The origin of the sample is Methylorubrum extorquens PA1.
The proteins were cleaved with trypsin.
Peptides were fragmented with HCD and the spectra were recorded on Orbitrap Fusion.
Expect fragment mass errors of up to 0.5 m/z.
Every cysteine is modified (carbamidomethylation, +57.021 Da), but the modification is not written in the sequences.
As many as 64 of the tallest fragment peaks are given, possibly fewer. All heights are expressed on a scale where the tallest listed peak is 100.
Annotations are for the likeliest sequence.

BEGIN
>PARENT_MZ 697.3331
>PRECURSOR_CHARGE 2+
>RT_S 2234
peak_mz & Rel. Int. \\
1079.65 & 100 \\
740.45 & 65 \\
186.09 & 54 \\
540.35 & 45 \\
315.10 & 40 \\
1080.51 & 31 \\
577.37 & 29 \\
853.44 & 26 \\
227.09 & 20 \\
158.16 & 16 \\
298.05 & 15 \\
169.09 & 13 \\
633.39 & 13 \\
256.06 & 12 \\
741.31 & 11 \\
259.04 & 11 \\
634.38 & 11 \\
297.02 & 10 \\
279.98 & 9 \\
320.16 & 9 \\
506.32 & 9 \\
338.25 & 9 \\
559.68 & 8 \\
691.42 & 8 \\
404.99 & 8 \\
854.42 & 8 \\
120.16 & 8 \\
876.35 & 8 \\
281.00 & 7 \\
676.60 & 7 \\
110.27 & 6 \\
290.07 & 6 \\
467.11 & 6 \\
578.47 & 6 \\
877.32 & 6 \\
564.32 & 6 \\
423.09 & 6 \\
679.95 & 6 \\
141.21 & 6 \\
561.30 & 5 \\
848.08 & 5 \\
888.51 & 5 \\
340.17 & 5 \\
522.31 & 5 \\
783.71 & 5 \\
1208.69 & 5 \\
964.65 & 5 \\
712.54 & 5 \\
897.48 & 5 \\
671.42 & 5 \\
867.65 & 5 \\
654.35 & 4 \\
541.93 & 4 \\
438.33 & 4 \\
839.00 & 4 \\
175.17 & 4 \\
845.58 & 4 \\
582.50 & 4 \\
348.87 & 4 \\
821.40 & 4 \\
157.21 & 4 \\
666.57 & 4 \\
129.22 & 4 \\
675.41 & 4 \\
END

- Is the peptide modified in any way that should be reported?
  No, none.

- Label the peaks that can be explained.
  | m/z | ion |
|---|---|
| 175.17 | y1 |
| 506.32 | y4 |
| 577.37 | y5 |
| 740.45 | y6 |
| 853.44 | y7 |
| 1079.65 | y9 |
| 540.35 | y9++ |
| 1208.69 | y10 |
| 186.09 | b2 |
| 315.10 | b3 |
| 654.35 | b6 |
| 888.51 | b8 |
| 157.21 | y1-H2O |
| 964.65 | y8-H2O |
| 169.09 | b2-NH3 |
| 297.02 | b3-H2O |
| 298.05 | b3-NH3 |
| 158.16 | a2 or y1-NH3 |
| 578.47 | y5 iso1 |
| 741.31 | y6 iso1 |
| 854.42 | y7 iso1 |
| 1080.51 | y9 iso1 |

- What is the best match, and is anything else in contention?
  NAEPEIYATTER [0.99]

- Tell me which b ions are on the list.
  b2, b3, b6 and b8.

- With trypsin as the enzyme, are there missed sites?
  No.